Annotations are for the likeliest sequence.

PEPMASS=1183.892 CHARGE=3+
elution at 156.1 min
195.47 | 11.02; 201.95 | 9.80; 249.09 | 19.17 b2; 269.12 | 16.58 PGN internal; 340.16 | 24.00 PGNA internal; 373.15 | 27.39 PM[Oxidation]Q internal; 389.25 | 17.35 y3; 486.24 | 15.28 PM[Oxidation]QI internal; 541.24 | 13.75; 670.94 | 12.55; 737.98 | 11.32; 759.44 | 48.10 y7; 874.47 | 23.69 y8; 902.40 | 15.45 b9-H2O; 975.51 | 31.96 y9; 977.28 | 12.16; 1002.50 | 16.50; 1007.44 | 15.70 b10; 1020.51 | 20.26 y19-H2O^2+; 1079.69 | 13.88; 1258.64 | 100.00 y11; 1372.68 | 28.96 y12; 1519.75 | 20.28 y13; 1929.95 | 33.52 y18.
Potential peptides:
  M[Oxidation]TGLSQSQASPM[Oxidation]QIQPGNAAFNPWTDAALDTIR: 90%
Elemental formula: C151H237N43O52S2 | Calculated monoisotopic mass: 3548.6664 Da | Bond coverage: 10 of 32 | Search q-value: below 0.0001 | Taxon: Chlorobaculum tepidum

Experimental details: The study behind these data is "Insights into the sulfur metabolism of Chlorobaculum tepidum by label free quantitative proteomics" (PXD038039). Taxonomy: Chlorobaculum tepidum TLS. Experimental condition: material: whole cell lysate; time: 20 hours post incubation. The enzyme used for digestion was trypsin. Fragmentation type: HCD.